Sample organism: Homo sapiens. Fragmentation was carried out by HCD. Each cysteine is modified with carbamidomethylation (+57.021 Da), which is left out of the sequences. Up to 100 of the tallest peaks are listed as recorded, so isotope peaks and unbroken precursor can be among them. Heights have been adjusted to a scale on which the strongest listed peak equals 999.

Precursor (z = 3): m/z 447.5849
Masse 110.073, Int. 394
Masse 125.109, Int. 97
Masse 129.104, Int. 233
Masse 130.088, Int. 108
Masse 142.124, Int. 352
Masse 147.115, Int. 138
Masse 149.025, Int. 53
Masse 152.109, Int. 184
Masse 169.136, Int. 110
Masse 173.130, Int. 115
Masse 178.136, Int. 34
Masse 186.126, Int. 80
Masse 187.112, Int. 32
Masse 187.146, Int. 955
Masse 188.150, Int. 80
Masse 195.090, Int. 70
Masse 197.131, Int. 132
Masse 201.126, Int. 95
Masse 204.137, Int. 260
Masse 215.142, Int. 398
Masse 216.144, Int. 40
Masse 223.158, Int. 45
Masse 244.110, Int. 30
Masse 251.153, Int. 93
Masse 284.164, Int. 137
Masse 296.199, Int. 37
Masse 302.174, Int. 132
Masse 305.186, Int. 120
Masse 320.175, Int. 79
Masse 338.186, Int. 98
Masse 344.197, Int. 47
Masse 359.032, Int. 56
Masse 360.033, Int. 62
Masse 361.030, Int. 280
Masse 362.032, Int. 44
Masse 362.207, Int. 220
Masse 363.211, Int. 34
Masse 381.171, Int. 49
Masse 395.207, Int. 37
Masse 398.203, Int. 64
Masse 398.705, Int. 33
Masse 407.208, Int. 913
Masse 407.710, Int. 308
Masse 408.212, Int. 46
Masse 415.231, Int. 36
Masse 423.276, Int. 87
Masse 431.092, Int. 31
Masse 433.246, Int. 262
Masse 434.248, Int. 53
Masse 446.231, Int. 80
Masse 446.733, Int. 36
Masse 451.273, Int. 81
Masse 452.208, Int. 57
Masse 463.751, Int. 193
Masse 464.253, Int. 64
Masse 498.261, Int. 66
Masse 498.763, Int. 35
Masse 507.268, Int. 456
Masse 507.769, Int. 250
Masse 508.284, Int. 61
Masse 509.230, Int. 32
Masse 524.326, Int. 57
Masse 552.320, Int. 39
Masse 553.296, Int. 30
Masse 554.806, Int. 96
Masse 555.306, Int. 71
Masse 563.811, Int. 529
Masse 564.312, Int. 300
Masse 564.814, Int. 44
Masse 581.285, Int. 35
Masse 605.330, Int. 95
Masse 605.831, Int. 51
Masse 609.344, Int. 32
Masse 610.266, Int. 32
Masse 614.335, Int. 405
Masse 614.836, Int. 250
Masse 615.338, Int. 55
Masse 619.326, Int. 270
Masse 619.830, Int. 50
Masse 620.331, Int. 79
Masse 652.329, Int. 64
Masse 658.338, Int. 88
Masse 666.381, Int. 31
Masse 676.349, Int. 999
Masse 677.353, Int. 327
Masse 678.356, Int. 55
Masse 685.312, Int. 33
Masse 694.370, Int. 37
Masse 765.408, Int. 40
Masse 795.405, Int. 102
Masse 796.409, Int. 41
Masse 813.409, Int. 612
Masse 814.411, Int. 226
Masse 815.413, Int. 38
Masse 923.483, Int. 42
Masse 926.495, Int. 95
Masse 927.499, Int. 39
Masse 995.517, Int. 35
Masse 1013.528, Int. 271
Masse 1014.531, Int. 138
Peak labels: 147.115: y1, 204.137: y2, 305.186: y3, 362.207: y4, 433.246: y5, 619.326: y6, 676.349: y7, 813.409: y8, 407.208: y8^2, 926.495: y9, 463.751: y9^2, 1013.528: y10, 507.268: y10^2, 563.811: y11^2, 614.335: y12^2, 215.142: b2, 129.104: y1-H2O, 130.088: y1-NH3, 186.126: y2-H2O, 187.112: y2-NH3, 344.197: y4-H2O, 415.231: y5-H2O, 658.338: y7-H2O, 795.405: y8-H2O, 398.203: y8-H2O^2, 995.517: y10-H2O, 498.261: y10-H2O^2, 554.806: y11-H2O^2, 605.330: y12-H2O^2, 197.131: b2-H2O, 187.146: a2, 173.130: int(LS-CO), 195.090: int(HG), 201.126: int(LS), 223.158: int(LH-CO), 244.110: int(GW), 251.153: int(LH), 284.164: int(TLS-H2O), 302.174: int(TLS), 320.175: int(SLH-H2O), 338.186: int(SLH), 381.171: int(HGW), 395.207: int(SLHG), 451.273: int(LSLH), 452.208: int(HGWA), 110.073: H immonium, 188.150: a2 iso1, 216.144: b2 iso1, 363.211: y4 iso1, 398.705: y8-H2O^2 iso1, 407.710: y8^2 iso1, 408.212: y8^2 iso2, 434.248: y5 iso1, 464.253: y9^2 iso1, 498.763: y10-H2O^2 iso1, 507.769: y10^2 iso1, 555.306: y11-H2O^2 iso1, 564.312: y11^2 iso1, 564.814: y11^2 iso2, 605.831: y12-H2O^2 iso1, 614.836: y12^2 iso1, 615.338: y12^2 iso2, 620.331: y6 iso1, 677.353: y7 iso1, 678.356: y7 iso2, 796.409: y8-H2O iso1, 814.411: y8 iso1, 815.413: y8 iso2, 927.499: y9 iso1, 1014.531: y10 iso1
Best match: LTLSLHGWAGTGK (confident, 99%)
PTMs: none
Molecular formula: C61H97N17O17
Precursor mass error: +6.0 ppm
Intensity explained: 85%
Protein's organism: Homo sapiens
Neutral mass: 1339.733 Da